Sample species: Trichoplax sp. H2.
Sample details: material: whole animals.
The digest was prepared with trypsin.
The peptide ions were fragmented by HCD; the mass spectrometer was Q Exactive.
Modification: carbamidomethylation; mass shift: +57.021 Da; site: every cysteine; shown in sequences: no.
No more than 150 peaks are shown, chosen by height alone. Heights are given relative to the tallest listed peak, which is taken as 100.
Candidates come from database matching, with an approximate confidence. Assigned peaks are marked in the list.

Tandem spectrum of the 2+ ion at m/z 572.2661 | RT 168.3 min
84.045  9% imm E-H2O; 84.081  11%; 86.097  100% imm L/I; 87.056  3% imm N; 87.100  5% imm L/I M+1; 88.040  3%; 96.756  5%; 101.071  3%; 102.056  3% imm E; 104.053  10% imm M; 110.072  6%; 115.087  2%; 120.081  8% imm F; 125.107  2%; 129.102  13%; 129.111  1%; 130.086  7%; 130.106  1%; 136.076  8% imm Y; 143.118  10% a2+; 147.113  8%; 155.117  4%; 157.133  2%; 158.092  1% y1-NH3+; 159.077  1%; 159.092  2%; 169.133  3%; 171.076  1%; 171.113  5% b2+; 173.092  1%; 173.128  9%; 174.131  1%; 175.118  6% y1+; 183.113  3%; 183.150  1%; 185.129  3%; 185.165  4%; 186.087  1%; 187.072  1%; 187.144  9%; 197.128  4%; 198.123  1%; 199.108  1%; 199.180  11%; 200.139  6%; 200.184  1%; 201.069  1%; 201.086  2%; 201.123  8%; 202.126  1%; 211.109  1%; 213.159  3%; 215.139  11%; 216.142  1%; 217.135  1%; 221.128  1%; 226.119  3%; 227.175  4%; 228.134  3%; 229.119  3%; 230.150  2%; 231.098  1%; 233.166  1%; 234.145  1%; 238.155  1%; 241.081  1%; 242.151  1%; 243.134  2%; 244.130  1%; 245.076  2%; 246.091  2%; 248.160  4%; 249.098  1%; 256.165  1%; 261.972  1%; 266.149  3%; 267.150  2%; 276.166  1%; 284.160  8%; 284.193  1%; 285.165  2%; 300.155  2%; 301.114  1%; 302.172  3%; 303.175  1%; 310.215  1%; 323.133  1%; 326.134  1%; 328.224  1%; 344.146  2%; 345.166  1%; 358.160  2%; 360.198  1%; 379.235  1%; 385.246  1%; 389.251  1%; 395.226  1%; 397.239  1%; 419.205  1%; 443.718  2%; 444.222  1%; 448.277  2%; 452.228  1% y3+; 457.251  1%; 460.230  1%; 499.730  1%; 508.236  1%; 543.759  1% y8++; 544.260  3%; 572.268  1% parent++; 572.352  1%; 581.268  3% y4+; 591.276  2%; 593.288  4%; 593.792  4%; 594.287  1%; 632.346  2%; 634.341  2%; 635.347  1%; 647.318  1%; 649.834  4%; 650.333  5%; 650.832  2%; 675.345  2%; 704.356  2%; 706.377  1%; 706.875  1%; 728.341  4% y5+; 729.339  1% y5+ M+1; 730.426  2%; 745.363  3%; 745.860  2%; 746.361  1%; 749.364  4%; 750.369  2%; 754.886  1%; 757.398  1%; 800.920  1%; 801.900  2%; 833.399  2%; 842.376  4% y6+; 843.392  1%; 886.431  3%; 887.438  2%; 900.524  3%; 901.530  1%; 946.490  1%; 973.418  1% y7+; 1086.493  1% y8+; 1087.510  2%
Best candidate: GLMNFENYR - 99%
Modified residues: none
Formula: C50H74N14O15S
Calculated monoisotopic mass: 1142.5179 Da
Matched intensity: 38%
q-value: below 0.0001
Observed mass: 1142.518 Da
Order taken from the database: N7-Y8